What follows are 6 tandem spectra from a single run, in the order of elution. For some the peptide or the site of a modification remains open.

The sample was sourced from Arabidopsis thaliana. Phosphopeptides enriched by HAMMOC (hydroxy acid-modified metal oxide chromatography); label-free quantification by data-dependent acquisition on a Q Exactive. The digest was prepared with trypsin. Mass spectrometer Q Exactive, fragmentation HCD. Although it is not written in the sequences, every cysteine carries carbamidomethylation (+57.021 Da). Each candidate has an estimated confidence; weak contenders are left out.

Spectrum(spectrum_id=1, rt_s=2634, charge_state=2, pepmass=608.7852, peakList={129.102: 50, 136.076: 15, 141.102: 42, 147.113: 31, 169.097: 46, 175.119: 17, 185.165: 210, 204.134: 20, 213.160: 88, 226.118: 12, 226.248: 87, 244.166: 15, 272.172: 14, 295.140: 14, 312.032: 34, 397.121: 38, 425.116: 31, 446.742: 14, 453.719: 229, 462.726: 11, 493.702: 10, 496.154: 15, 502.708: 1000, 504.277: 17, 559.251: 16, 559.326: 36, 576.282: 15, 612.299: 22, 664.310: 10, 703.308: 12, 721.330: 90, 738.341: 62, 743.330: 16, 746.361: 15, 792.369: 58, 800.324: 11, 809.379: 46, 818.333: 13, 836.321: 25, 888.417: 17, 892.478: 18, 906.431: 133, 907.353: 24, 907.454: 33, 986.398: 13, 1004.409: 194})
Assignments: 147.11 y1 +K, 204.13 y2 +G, 612.30 y6, 836.32 y8 +GS[+79.9663], 907.35 y9 +A, 1004.41 y10 +P, 502.71 y10²⁺, 559.25 y11²⁺ +I, 213.16 b2 +VI, 129.10 y1-H2O, 738.34 y8-H3PO4, 809.38 y9-H3PO4, 906.43 y10-H3PO4, 986.40 y10-H2O, 453.72 y10-H3PO4²⁺, 493.70 y10-H2O²⁺, 185.17 a2, 141.10 internal PA-CO, 169.10 internal PA, 226.12 internal PAG
Proposed sequence: VIPAGS[+79.9663]SSSFGK
Chance of being right: 0.85
Close rivals: VIPAGSSS[+79.9663]SFGK, probability 0.05; VIPAGSS[+79.9663]SSFGK, probability 0.05
Too few site-determining ions to place the modification firmly.
Theoretical neutral mass: 1215.5537 Da
Precursor error: +1.8 ppm
Bonds covered: 7 of 11
Taxon: Arabidopsis thaliana

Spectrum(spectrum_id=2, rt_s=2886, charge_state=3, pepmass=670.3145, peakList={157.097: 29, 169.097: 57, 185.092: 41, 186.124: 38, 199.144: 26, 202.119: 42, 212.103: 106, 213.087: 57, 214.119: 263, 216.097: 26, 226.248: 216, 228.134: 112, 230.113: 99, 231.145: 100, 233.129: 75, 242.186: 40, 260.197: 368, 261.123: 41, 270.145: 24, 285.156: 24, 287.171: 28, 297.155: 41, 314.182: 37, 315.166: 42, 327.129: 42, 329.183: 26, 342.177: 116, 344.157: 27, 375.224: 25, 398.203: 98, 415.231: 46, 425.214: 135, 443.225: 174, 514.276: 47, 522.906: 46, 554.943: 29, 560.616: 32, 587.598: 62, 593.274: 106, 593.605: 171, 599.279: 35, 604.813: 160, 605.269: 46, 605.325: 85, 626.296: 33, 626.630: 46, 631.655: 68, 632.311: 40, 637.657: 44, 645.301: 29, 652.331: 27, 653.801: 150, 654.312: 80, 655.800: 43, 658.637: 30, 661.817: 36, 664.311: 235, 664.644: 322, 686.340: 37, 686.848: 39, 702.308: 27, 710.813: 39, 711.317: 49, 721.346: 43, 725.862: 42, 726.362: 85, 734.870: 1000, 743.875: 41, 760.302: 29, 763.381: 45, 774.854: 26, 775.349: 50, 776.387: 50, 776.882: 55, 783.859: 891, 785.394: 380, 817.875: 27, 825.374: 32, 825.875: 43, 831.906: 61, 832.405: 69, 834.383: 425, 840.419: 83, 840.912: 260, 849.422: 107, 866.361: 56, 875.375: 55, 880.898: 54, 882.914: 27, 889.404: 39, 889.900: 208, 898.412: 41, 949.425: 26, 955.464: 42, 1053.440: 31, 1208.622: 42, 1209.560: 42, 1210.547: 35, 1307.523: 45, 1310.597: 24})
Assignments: 260.20 y2 +LK, 375.22 y3 +D, 652.33 y5 +YN, 1053.44 y8 +PHS[+79.9663], 605.27 y9²⁺ +R, 653.80 y10²⁺ +P, 783.86 y12²⁺ +PY, 834.38 y13²⁺ +T, 898.41 y14²⁺ +Q, 599.28 y14³⁺, 214.12 b3 +GGV, 342.18 b4 +Q, 443.23 b5 +T, 875.38 b15²⁺, 242.19 y2-H2O, 721.35 y6-H3PO4, 955.46 y8-H3PO4, 1208.62 y10-H3PO4, 604.81 y10-H3PO4²⁺, 686.34 y11-H3PO4²⁺, 734.87 y12-H3PO4²⁺, 774.85 y12-H2O²⁺, 775.35 y12-NH3²⁺, 785.39 y13-H3PO4²⁺, 825.37 y13-H2O²⁺, 825.88 y13-NH3²⁺, 849.42 y14-H3PO4²⁺, 889.40 y14-H2O²⁺, 889.90 y14-NH3²⁺, 425.21 b5-H2O, 866.36 b15-H2O²⁺, 186.12 a3, 314.18 a4, 415.23 a5, 637.66 prec-H3PO4³⁺, 664.31 prec-H2O³⁺, 664.64 prec-NH3³⁺, 157.10 internal GV, 202.12 internal QT-CO, 212.10 internal QT-H2O, 228.13 internal VQ, 230.11 internal QT, 233.13 internal PY-CO, 261.12 internal PY, 285.16 internal GVQ, 329.18 internal VQT, 514.28 internal PYPR, 686.85 y11-H3PO4²⁺ M+1
Proposed sequence: GGVQTPYPRPHS[+79.9663]YNDLK
Chance of being right: 0.99
Theoretical neutral mass: 2007.9204 Da
Precursor error: +0.6 ppm
Bonds covered: 9 of 16

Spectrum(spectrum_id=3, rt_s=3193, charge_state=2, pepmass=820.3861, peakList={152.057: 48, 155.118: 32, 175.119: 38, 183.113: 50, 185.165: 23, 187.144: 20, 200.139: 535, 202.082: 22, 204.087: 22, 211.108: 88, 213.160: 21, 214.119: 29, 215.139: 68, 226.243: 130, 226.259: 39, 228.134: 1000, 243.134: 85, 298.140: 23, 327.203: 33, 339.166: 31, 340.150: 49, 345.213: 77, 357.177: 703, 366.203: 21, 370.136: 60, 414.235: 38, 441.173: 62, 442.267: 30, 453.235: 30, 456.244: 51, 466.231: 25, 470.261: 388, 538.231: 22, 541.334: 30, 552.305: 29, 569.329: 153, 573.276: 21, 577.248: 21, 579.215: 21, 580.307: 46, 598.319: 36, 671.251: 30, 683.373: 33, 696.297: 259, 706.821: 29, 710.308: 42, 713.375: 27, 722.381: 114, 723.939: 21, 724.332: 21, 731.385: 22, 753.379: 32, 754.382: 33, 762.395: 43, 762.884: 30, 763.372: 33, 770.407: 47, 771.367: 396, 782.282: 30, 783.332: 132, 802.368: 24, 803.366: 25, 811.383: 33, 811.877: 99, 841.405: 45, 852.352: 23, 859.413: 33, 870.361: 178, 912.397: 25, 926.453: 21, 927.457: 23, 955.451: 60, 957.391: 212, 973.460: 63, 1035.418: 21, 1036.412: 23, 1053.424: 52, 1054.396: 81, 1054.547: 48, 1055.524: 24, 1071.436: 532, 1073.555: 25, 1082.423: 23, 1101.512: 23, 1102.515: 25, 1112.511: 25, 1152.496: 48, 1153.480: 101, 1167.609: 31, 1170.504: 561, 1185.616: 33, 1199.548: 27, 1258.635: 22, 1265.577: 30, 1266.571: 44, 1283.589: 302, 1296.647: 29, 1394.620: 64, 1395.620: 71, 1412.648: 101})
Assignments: 345.21 y3 +PTK, 696.30 y6 +PSS[+79.9663], 783.33 y7 +S, 870.36 y8 +S, 957.39 y9 +S, 1071.44 y10 +N, 1170.50 y11 +V, 1283.59 y12 +I, 706.82 y13²⁺ +E, 228.13 b2 +NL, 357.18 b3 +E, 470.26 b4 +I, 569.33 b5 +V, 683.37 b6 +N, 770.41 b7 +S, 327.20 y3-H2O, 414.24 y4-H3PO4, 598.32 y6-H3PO4, 852.35 y8-H2O, 859.41 y9-H3PO4, 973.46 y10-H3PO4, 1053.42 y10-H2O, 1152.50 y11-H2O, 1153.48 y11-NH3, 577.25 y11-NH3²⁺, 1185.62 y12-H3PO4, 1265.58 y12-H2O, 1266.57 y12-NH3, 1394.62 y13-H2O, 211.11 b2-NH3, 339.17 b3-H2O, 340.15 b3-NH3, 453.24 b4-NH3, 552.31 b5-NH3, 753.38 b7-NH3, 926.45 b9-H2O, 200.14 a2, 442.27 a4, 541.33 a5, 811.38 prec-H2O²⁺, 811.88 prec-NH3²⁺, 185.17 internal IV-CO, 202.08 internal NS, 213.16 internal IV, 214.12 internal VN, 215.14 internal LE-CO, 243.13 internal LE, 456.24 internal EIVN, 927.46 b9-H2O M+1, 1395.62 y13-H2O M+1
Proposed sequence: NLEIVNSSSPSS[+79.9663]PTK
Chance of being right: 0.85
Close rivals: NLEIVNSSSPS[+79.9663]SPTK, probability 0.15
Too few site-determining ions to place the modification firmly.
Theoretical neutral mass: 1638.7502 Da
Precursor error: +4.5 ppm
Bonds covered: 9 of 14
Taxon: Arabidopsis thaliana

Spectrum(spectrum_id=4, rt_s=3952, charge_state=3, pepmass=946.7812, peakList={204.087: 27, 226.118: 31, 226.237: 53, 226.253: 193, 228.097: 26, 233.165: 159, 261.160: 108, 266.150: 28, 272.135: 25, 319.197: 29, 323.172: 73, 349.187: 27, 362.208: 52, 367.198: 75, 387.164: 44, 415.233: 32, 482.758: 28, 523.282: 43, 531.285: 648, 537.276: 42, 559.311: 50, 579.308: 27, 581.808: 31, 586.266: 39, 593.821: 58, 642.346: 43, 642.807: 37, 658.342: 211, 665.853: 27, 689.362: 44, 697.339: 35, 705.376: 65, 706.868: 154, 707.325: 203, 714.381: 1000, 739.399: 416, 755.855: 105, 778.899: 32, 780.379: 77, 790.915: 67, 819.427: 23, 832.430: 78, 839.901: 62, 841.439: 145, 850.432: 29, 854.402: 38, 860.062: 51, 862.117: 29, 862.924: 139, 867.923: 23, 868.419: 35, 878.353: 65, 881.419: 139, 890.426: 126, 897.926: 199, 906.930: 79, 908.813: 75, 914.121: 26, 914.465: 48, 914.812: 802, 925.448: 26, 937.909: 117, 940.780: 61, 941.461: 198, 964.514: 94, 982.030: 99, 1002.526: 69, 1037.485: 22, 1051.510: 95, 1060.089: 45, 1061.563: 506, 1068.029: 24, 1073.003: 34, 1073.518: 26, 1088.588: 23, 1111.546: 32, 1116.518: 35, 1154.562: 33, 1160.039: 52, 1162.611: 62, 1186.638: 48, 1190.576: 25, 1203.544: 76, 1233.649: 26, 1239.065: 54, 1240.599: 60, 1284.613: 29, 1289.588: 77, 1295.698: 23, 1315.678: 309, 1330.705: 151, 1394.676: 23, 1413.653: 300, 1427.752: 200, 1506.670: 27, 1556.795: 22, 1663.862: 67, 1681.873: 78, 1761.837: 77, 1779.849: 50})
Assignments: 559.31 y5, 697.34 y12²⁺, 1037.49 y18²⁺, 1073.00 y19²⁺ +A, 1116.52 y20²⁺ +S, 1160.04 y21²⁺ +S, 1239.07 y23²⁺ +AS, 1289.59 y24²⁺ +T, 860.06 y24³⁺, 261.16 b2 +LF, 362.21 b3 +T, 1203.54 b12, 1295.70 y12-H3PO4, 1154.56 y22-H3PO4²⁺, 1240.60 y24-H3PO4²⁺, 415.23 b4-H2O, 233.17 a2, 914.12 prec-H3PO4³⁺, 925.45 prec-CH4SO³⁺, 940.78 prec-H2O³⁺
Proposed sequence: LFTASSSAM[+15.9949]AYGLEPQKS[+79.9663]GEKPSVEK
Chance of being right: 0.80
Close rivals: LFTASSSAM[+15.9949]AY[+79.9663]GLEPQKSGEKPSVEK, probability 0.10
Too few site-determining ions to place the modification firmly.

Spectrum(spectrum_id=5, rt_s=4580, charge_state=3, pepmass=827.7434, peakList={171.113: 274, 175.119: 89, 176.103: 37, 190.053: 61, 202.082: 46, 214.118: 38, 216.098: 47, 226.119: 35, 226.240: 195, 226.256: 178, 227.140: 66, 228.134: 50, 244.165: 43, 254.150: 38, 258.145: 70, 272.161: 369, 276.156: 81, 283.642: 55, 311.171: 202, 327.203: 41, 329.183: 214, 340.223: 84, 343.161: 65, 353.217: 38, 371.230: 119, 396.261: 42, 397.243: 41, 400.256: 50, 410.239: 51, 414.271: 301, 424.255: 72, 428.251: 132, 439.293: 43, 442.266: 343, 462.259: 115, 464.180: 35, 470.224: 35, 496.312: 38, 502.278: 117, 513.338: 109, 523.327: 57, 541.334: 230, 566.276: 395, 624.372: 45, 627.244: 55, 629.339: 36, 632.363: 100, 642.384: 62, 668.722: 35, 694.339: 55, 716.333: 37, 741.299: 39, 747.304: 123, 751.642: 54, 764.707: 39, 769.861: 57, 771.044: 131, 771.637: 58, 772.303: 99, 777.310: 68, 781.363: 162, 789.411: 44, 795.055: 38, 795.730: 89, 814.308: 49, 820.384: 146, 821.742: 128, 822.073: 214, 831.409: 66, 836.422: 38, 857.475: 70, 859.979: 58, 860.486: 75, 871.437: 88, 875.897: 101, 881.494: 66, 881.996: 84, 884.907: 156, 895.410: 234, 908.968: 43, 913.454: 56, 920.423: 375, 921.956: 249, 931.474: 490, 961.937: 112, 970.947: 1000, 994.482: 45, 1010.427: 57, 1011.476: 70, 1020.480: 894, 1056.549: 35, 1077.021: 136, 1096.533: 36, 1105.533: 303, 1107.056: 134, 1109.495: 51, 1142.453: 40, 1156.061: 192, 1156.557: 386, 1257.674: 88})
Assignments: 276.16 y2 +EK, 462.26 y4 +SV, 632.36 y6 +AV, 931.47 y9 +PSD, 1257.67 y12 +PTK, 629.34 y12²⁺, 769.86 y14²⁺ +NS[+79.9663], 820.38 y15²⁺ +T, 884.91 y16²⁺ +E, 920.42 y17²⁺ +A, 970.95 y18²⁺ +T, 1020.48 y19²⁺ +V, 1077.02 y20²⁺ +L, 1105.53 y21²⁺ +G, 1156.06 y22²⁺ +T, 771.04 y22³⁺, 171.11 b2 +GI, 272.16 b3 +T, 329.18 b4 +G, 442.27 b5 +L, 541.33 b6 +V, 642.38 b7 +T, 258.15 y2-H2O, 875.90 y16-H2O²⁺, 871.44 y17-H3PO4²⁺, 921.96 y18-H3PO4²⁺, 961.94 y18-H2O²⁺, 1011.48 y19-H2O²⁺, 1056.55 y21-H3PO4²⁺, 1096.53 y21-H2O²⁺, 254.15 b3-H2O, 311.17 b4-H2O, 424.26 b5-H2O, 523.33 b6-H2O, 624.37 b7-H2O, 244.17 a3, 414.27 a5, 513.34 a6, 821.74 prec-H2O³⁺, 822.07 prec-NH3³⁺, 216.10 internal TN, 327.20 internal PTK, 371.23 internal TGLV, 470.22 internal PSDAV, 1156.56 y22²⁺ M+1
Proposed sequence: GITGLVTAETNS[+79.9663]PTKPSDAVSVEK
Chance of being right: 0.95
Theoretical neutral mass: 2480.2047 Da
Precursor error: +1.5 ppm
Bonds covered: 14 of 23

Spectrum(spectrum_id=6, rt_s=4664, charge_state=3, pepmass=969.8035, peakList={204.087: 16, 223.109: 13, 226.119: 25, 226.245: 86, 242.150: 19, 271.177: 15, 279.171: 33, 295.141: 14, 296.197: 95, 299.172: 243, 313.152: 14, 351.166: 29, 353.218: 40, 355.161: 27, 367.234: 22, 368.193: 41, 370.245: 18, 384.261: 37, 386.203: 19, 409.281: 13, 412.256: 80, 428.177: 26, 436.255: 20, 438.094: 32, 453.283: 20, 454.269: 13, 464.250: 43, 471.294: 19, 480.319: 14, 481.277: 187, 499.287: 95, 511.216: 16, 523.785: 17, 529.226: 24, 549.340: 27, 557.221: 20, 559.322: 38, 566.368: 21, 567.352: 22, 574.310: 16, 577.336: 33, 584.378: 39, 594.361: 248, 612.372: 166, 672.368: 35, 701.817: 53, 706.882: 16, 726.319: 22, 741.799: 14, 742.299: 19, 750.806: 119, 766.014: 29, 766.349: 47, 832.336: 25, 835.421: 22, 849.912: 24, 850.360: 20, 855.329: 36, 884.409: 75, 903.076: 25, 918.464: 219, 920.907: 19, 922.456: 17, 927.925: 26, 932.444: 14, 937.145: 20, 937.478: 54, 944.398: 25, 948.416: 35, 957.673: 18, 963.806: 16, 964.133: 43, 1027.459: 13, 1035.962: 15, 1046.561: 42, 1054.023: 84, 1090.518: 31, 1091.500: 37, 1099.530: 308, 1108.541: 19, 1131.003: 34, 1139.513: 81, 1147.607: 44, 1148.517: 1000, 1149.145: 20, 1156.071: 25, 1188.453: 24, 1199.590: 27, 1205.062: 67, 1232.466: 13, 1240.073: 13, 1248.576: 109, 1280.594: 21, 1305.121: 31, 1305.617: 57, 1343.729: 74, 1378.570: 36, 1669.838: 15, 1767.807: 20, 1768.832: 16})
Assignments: 918.46 y10, 1046.56 y11 +K, 523.79 y11²⁺, 1147.61 y12 +T, 574.31 y12²⁺, 1343.73 y14 +PV, 672.37 y14²⁺, 1767.81 y17 +PCS[+79.9663], 884.41 y17²⁺, 927.93 y18²⁺ +S, 1035.96 y20²⁺ +ES, 1148.52 y22²⁺ +PQ, 1205.06 y23²⁺ +I, 1248.58 y24²⁺ +S, 1305.12 y25²⁺ +L, 299.17 b3 +LGQ, 412.26 b4 +L, 499.29 b5 +S, 612.37 b6 +I, 706.88 y15-H3PO4²⁺, 1669.84 y17-H3PO4, 835.42 y17-H3PO4²⁺, 922.46 y19-H3PO4²⁺, 1027.46 y20-NH3²⁺, 1099.53 y22-H3PO4²⁺, 1139.51 y22-H2O²⁺, 1156.07 y23-H3PO4²⁺, 1199.59 y24-H3PO4²⁺, 1240.07 y24-NH3²⁺, 481.28 b5-H2O, 594.36 b6-H2O, 271.18 a3, 384.26 a4, 471.29 a5, 584.38 a6, 937.15 prec-H3PO4³⁺, 963.81 prec-H2O³⁺, 964.13 prec-NH3³⁺, 226.12 internal PQ, 242.15 internal QL, 355.16 internal PQE, 386.20 internal GQLS, 529.23 internal PQESS, 937.48 prec-H3PO4³⁺ M+1, 1305.62 y25²⁺ M+1
Proposed sequence: LGQLSIPQESSPCS[+79.9663]PVTKPGSSGASLSR
Chance of being right: 0.90
Theoretical neutral mass: 2906.3845 Da
Precursor error: +1.4 ppm
Bonds covered: 11 of 27